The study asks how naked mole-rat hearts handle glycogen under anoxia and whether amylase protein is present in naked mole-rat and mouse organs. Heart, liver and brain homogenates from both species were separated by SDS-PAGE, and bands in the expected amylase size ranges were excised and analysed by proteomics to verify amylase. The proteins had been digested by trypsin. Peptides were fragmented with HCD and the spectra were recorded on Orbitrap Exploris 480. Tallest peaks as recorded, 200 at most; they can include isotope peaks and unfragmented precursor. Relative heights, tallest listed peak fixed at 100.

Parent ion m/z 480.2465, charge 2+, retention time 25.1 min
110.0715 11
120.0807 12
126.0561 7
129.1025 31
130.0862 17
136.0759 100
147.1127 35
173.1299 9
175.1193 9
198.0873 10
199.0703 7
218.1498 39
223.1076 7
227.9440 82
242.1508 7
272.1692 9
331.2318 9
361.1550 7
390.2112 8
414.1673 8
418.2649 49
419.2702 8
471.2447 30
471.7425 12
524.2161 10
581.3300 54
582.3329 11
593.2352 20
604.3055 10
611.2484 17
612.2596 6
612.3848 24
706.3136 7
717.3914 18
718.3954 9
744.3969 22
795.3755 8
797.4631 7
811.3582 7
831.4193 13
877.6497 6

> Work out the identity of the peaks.
y(1): 147.11
y(2): 218.15
y(3): 331.23
y(4): 418.26
y(5): 581.33
y(6): 744.40
y(7): 831.42
y(1)-18: 129.10
y(1)-17: 130.09
b(2)-18: 198.09
b(2)-17: 199.07
b(3)-18: 361.16
b(4)-18: 524.22
b(5)-18: 611.25
b(7)-18: 795.38
prec-18^2+: 471.24
internal SYY: 414.17
immonium Y: 136.08
y(4) isotope: 419.27
prec-18^2+ isotope: 471.74
y(5) isotope: 582.33

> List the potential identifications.
QSYYSIAK, very high

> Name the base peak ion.
What appears at m/z 136.0759 is immonium Y, namely the immonium ion of tyrosine.

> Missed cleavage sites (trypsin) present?
Zero missed sites.